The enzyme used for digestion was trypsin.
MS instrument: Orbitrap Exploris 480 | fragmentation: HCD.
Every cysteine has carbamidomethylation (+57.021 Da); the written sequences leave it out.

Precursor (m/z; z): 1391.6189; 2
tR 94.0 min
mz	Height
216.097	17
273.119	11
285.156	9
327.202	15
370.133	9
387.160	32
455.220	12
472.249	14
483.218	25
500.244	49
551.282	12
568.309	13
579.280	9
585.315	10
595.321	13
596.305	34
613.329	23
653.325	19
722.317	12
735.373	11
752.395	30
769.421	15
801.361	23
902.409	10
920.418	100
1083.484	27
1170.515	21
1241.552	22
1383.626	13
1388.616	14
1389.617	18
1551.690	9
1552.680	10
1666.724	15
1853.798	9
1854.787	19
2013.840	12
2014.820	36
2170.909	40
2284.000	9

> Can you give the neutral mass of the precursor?
2781.223 Da, the result of (m/z minus 1.00728) times 2.

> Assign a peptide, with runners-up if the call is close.
NTGNLLGVCGMNYFASYPTKEESET
Certainty: secure

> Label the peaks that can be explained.
- 216.097: b2
- 273.119: b3
- 285.156: internal-GNL
- 327.202: internal-PTK
- 370.133: b4-NH3
- 387.160: b4
- 472.249: a5
- 483.218: b5-NH3
- 500.244: b5
- 595.321: b6-H2O
- 596.305: b6-NH3
- 613.329: b6
- 653.325: b7-NH3
- 722.317: y6
- 752.395: b8-NH3
- 769.421: b8
- 902.409: y8-H2O
- 920.418: y8
- 1083.484: y9
- 1170.515: y10
- 1241.552: y11
- 1388.616: y12
- 1389.617: y12 M+1
- 1551.690: y13
- 1853.798: y16
- 1854.787: y16 M+1

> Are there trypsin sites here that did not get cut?
The missed-cleavage count is 1, with no cut after K20.

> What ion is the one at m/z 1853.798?
Identity of m/z 1853.798: y16 - the last 16 residues (GMNYFASYPTKEESET), charge 1+.

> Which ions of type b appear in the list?
b2, b3, b4, b5, b6 and b8.

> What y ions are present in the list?
y6, y8, y9, y10, y11, y12, y13 and y16.